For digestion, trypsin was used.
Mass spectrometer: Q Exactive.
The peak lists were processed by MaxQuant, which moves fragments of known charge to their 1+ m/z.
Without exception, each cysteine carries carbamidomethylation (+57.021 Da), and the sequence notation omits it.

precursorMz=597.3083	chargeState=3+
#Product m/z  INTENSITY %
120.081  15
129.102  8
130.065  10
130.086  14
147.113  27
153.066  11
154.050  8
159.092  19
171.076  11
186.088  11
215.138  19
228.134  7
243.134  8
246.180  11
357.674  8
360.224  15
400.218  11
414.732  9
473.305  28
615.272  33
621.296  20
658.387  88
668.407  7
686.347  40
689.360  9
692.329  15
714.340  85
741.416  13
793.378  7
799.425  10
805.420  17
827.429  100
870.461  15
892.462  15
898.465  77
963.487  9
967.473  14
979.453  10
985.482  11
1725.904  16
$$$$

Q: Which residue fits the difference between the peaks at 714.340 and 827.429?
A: The match is leucine or isoleucine (L/I): gap 113.089, residue mass 113.084.

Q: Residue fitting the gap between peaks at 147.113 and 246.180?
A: Difference 99.067, in line with valine (V) (residue mass 99.068).

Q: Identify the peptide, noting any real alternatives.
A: DDLRDVLASM[Oxidation]GQLNVK
Match confidence: confident

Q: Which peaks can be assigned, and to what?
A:
ion	m/z
y1-H2O	129.10
y1-NH3	130.09
y1	147.11
internal GQ	186.09
internal LN	228.13
y2	246.18
b6++	357.67
y3	360.22
y4	473.31
b5	615.27
y6	658.39
a6	686.35
b6	714.34
a7	799.43
y7	805.42
b7	827.43
a8	870.46
y8	892.46
b8	898.47
y9	963.49
b9-H2O	967.47
b9	985.48

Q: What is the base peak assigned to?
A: The ion at m/z 827.429 is b7, corresponding to the first 7 residues (DDLRDVL), charge 1+.